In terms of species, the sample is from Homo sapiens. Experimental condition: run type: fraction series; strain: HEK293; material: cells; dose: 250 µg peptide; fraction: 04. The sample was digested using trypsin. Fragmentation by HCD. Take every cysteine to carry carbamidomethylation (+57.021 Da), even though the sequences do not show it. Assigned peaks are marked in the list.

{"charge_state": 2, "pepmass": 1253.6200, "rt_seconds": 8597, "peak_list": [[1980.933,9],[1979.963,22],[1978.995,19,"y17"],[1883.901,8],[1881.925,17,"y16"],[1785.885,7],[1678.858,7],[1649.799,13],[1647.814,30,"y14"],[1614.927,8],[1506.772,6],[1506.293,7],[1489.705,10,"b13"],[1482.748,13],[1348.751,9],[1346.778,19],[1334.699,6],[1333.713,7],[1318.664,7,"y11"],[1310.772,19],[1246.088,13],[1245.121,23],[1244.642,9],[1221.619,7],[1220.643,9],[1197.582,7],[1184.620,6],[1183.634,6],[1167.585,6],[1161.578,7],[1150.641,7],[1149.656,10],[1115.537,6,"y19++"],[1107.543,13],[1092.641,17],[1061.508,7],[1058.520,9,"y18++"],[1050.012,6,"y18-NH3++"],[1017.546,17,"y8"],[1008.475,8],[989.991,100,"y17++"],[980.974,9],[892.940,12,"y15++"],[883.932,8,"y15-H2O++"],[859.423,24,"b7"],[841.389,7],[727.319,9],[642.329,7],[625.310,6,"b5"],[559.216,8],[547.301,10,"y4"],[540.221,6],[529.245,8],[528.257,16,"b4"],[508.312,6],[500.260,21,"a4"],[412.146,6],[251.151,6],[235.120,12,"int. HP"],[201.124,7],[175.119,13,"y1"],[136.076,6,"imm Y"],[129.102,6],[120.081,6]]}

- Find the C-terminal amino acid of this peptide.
  Arginine, written R.

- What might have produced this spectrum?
  IYNHPPHPTMSVDEVLEMLQR 99%

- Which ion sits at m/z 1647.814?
  The annotation at m/z 1647.814 is y14, which stands for the last 14 residues (PTMSVDEVLEMLQR), charge 1+.

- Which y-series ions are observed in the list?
  y1, y4, y8, y11, y14, y15, y16, y17, y18 and y19.